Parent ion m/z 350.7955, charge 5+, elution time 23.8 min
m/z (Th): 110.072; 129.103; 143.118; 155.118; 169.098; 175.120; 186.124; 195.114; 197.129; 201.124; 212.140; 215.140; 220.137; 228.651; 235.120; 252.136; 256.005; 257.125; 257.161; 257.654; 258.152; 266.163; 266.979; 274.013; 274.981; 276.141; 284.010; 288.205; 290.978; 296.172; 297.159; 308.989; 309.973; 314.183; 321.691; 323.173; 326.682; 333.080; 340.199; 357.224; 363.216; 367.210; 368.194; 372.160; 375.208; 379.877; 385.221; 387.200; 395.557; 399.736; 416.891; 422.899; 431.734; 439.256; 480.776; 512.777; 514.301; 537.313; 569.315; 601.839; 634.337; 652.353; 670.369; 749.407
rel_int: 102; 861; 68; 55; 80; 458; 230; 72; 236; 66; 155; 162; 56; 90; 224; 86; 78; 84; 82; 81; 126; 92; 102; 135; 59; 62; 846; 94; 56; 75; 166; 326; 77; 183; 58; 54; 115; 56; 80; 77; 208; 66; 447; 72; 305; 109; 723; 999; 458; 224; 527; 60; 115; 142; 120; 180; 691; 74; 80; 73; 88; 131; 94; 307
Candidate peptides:
#1 KGQAVELM[+15.9949]KPHKPDR: 99%
Formula: C75H128N24O22S
Theoretical neutral mass: 1748.9356 Da
Intensity explained: 48%
Backbone bonds with an ion: 11 of 14
From protein: Protein phosphatase 1E (PPM1E, Q8WY54)
Residues: 357-371
Organism: Homo sapiens
Precursor neutral mass: 1748.941 Da
Peak annotations: 110.072 immonium H, 169.098 b2-NH3, 175.120 y1, 186.124 b2, 235.120 PH internal, 257.125 GQA internal, 258.152 y4^2+, 266.163 HK internal, 276.141 M[+15.9949]K internal, 296.172 b3-H2O, 297.159 b3-NH3, 314.183 b3, 326.682 y5^2+, 357.224 a4, 363.216 KPH internal, 367.210 b4-H2O, 368.194 b4-NH3, 375.208 y6^2+, 379.877 y9^3+, 385.221 b4, 387.200 y3, 439.256 y7^2+, 480.776 y8-CH4SO^2+, 512.777 y8^2+, 537.313 y9-CH4SO^2+, 569.315 y9^2+, 652.353 y5, 749.407 y6

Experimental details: The biological material was derived from Homo sapiens. Protease for the digest: trypsin. The technique used to fragment the peptides was HCD.